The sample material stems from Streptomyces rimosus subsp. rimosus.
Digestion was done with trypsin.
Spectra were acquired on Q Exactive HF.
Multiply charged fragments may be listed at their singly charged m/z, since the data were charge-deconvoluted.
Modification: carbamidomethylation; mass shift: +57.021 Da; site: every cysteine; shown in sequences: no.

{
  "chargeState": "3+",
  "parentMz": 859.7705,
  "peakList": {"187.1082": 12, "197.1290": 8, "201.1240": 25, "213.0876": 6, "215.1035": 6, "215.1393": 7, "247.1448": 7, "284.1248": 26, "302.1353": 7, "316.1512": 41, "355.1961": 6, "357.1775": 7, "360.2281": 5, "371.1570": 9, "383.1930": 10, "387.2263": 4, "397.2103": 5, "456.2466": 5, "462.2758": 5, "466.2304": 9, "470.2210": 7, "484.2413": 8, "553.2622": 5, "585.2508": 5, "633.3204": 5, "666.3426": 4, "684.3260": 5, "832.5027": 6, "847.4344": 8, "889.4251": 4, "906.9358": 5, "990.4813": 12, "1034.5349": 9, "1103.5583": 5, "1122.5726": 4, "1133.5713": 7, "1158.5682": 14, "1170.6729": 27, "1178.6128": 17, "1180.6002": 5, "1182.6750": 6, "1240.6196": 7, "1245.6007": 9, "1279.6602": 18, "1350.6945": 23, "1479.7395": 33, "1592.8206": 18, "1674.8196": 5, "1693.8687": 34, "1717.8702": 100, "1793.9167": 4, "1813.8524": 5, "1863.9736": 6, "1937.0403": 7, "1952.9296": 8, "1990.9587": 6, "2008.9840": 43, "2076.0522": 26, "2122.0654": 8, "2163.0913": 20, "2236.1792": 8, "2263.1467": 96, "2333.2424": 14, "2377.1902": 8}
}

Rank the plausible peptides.
TVDVSPDAVTIEATGSSDKLEAMLK 0.99

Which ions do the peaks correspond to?
201.1240 -> b2, 284.1248 -> internal-PDA, 302.1353 -> internal-DVS, 316.1512 -> b3, 371.1570 -> internal-SPDA, 383.1930 -> internal-PDAV, 397.2103 -> b4-H2O, 462.2758 -> y4, 484.2413 -> b5-H2O, 832.5027 -> y7, 847.4344 -> y16 2+, 1122.5726 -> y22-H2O 2+, 1178.6128 -> y11, 1279.6602 -> y12, 1350.6945 -> y13, 1479.7395 -> y14, 1592.8206 -> y15, 1693.8687 -> y16, 1863.9736 -> y18, 2076.0522 -> y20, 2163.0913 -> y21, 2377.1902 -> y23

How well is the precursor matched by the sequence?
A theoretical m/z of 859.7703 puts the error at +0.2 ppm.

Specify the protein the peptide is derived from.
Acetolactate synthase small subunit (ilvH, A0ABY3YXL2), residues 113 to 137.